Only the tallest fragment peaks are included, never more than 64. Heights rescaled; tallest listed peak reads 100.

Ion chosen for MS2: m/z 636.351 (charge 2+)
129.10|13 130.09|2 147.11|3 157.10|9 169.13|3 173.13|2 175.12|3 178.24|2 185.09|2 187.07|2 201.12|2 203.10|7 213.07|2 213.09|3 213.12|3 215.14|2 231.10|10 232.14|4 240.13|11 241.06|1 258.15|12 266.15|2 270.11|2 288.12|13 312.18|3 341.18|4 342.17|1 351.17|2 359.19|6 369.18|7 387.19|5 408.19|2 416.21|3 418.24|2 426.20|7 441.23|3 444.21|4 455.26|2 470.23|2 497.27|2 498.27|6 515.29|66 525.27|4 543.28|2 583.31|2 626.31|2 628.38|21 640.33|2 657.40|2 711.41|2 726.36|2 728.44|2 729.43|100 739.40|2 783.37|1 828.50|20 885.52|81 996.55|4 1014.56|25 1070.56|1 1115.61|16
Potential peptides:
  GVTEGVTLPSVGR (confident, 99%)
Chemical formula: C54H94N16O19
Calculated monoisotopic mass: 1270.6881 Da
Intensity explained: 91%
From protein: LOW QUALITY PROTEIN: nuclear pore complex protein Nup205 (LOC113493667, A0A7E5VGK5)
Protein's organism: Trichoplusia ni
Ion assignments: 175.12 (y1) | 232.14 (y2) | 418.24 (y4) | 515.29 (y5) | 628.38 (y6) | 729.43 (y7) | 828.50 (y8) | 885.52 (y9) | 1014.56 (y10) | 1115.61 (y11) | 157.10 (b2) | 258.15 (b3) | 387.19 (b4) | 444.21 (b5) | 543.28 (b6) | 498.27 (y5-NH3) | 711.41 (y7-H2O) | 996.55 (y10-H2O) | 240.13 (b3-H2O) | 369.18 (b4-H2O) | 426.20 (b5-H2O) | 525.27 (b6-H2O) | 626.31 (b7-H2O) | 739.40 (b8-H2O) | 129.10 (a2) | 359.19 (a4) | 416.21 (a5) | 173.13 (int(VT-CO)) | 185.09 (int(PS)) | 187.07 (int(EG)) | 201.12 (int(VT)) | 203.10 (int(TE-CO)) | 213.09 (int(TE-H2O)) | 215.14 (int(TL)) | 231.10 (int(TE)) | 270.11 (int(TEG-H2O)) | 288.12 (int(TEG)) | 341.18 (int(PSVG))

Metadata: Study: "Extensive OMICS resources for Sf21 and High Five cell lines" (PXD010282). Species in the dataset: Spodoptera frugiperda and Trichoplusia ni. Experimental condition: strain: High Five; material: cells; extract: tryptic peptides, high pH reversed-phase prefractionated; method: MaxQuant Andromeda peak list, HCD FTMS. Peptides were produced with trypsin as the protease. Fragments with a clear isotope pattern were recalculated as singly charged ions.